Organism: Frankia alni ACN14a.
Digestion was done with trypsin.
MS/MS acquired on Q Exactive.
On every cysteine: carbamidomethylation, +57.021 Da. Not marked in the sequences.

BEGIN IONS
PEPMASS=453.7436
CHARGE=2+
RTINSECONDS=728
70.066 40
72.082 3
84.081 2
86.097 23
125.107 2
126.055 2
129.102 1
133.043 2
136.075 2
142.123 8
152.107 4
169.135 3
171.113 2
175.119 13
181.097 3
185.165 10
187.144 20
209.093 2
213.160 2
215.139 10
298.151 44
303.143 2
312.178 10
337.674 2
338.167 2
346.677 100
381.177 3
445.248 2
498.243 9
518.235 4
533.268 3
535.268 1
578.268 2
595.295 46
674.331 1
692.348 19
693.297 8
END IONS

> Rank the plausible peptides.
- LTPPGEHR: confident

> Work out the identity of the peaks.
y6^2 at 346.677; y5 at 595.295; y5^2 at 298.151; imm(P) at 70.066; imm(L/I) at 86.097; a2 at 187.144; y6 at 692.348; y1 at 175.119; y2 at 312.178; b2 at 215.139; y4 at 498.243; internal PPGEH at 518.235; internal PPGE at 381.177; y6-H2O^2 at 337.674; y5-NH3 at 578.268; y6-NH3^2 at 338.167; y6-H2O at 674.331

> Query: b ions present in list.
b2.

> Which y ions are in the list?
y1, y2, y4, y5 and y6.

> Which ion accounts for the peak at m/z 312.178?
The ion y2 accounts for m/z 312.178: the last 2 residues (HR), charge 1+.